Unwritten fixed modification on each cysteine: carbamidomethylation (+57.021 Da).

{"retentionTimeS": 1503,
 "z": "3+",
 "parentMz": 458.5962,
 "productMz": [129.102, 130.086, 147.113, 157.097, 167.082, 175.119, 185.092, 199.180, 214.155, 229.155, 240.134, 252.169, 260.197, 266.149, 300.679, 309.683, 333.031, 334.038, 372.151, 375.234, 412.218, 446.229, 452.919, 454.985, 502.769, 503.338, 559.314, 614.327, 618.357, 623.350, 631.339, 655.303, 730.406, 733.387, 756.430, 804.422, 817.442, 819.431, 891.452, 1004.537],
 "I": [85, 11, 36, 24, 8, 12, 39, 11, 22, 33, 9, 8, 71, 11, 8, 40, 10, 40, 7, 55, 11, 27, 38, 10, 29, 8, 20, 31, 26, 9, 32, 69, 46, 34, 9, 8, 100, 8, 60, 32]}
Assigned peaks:
- 175.119: y1 +R
- 375.234: y3 +TV
- 252.169: y4^2 +K
- 618.357: y5 +D
- 309.683: y5^2
- 733.387: y6 +D
- 804.422: y7 +A
- 891.452: y8 +S
- 446.229: y8^2
- 1004.537: y9 +L
- 502.769: y9^2
- 559.314: y10^2 +I
- 623.350: y11^2 +Q
- 756.430: b7
- 300.679: y5-H2O^2
- 240.134: b2-NH3
- 452.919: precursor-NH3^3
Assignment: KQILSADDKTVR [0.99]
Chemical formula: C58H104N18O20 | Precursor mass error: -0.5 ppm | Matched intensity: 37% | Taxon: Homo sapiens | Precursor neutral mass: 1372.767 Da | Order not fixed by the main ion series: T10-V11

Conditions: The specimen is from Homo sapiens. Ions fragmented via HCD.